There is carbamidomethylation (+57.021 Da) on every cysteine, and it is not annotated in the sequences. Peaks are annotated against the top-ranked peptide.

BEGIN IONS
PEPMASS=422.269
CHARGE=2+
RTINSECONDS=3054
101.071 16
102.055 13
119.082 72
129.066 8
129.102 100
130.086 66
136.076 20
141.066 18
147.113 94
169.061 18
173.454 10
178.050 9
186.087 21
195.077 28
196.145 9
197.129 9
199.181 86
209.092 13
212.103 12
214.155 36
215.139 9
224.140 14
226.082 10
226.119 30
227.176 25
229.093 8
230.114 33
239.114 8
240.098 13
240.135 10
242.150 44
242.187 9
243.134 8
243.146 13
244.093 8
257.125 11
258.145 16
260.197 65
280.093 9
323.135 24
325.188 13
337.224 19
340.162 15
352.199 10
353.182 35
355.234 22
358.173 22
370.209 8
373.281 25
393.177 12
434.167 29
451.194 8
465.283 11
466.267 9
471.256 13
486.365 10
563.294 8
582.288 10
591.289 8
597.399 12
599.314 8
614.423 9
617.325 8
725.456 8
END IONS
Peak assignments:
ion	m/z
y1	147.11
y2	260.20
y3	373.28
y4	486.37
y5	614.42
b2	230.11
b3	358.17
b4	471.26
y1-H2O	129.10
y1-NH3	130.09
y2-H2O	242.19
y5-NH3	597.40
y6-NH3	725.46
b2-H2O	212.10
b3-H2O	340.16
int. QII	355.23
int. QQI	370.21
immonium Q	101.07
Peptide matches:
1. TQQIIIK: 99%
Modifications: none
Elemental formula: C38H70N10O11
Bond coverage: 5 of 6
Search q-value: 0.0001
Protein: MORN repeat protein (HMPREF0397_1393, D5RDV8)
Position in protein: 181-187
Organism: Fusobacterium nucleatum
Neutral mass: 842.523 Da

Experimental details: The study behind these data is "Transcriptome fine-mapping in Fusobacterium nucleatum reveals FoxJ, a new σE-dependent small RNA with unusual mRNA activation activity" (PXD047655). The material is from Fusobacterium nucleatum subsp. nucleatum ATCC 23726. enzyme=trypsin. Spectra were recorded on Orbitrap Fusion using HCD fragmentation.